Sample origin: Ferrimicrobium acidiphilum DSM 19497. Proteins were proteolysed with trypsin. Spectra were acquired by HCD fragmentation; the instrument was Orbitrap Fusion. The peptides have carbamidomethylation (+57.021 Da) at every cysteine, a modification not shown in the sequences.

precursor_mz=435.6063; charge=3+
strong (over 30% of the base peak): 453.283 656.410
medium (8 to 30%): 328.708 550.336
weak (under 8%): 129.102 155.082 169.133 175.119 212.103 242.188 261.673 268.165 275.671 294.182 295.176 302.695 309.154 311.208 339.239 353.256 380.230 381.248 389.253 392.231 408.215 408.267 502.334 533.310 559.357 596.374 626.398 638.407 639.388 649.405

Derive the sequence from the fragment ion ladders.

Precursor neutral mass is 1303.797 Da (m/z 435.6063, charge state 3+).

y series read C-terminus first; origin at water plus a proton (19.018):
y1 175.119: +156.101 = R
y3 389.253: +214.134 = a gap (could be L/I + T, in either order)
y4 502.334: +113.081 = L/I
y5 559.357: +57.023 = G
y6 656.410: +97.053 = P
The gap from the last y ion to the whole peptide (MH+) is 648.39, which corresponds to a stretch of undetermined residues

b ions: N-terminus first, starting mass one proton (1.007):
b2 242.188: +241.181 = a gap (could be K + L/I, in either order)
b3 339.239: +97.051 = P
b4 453.283: +114.044 = N
b5 550.336: +97.053 = P
b6 649.405: +99.069 = V

Result: <gap 241.181>PNPVPGL<gap 214.134>R, incomplete where a mass is shown. Leu and Ile weigh the same, so both are written L.

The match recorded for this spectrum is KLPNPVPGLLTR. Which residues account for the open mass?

241.181 = KL (calculated 241.179)
214.134 = LT (calculated 214.132)
Its calculated mass is 1303.798 Da, and the precursor gives 1303.797.

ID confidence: 0.99
Marked peaks: 155.082: internal PG | 175.119: y1 | 212.103: internal PN | 242.188: b2 | 268.165: internal PGL | 275.671: b5++ | 294.182: internal PVP | 309.154: internal PNP | 328.708: y6++ | 339.239: b3 | 381.248: internal PGLL | 389.253: y3 | 453.283: b4 | 502.334: y4 | 533.310: b5-NH3 | 550.336: b5 | 559.357: y5 | 639.388: y6-NH3 | 649.405: b6 | 656.410: y6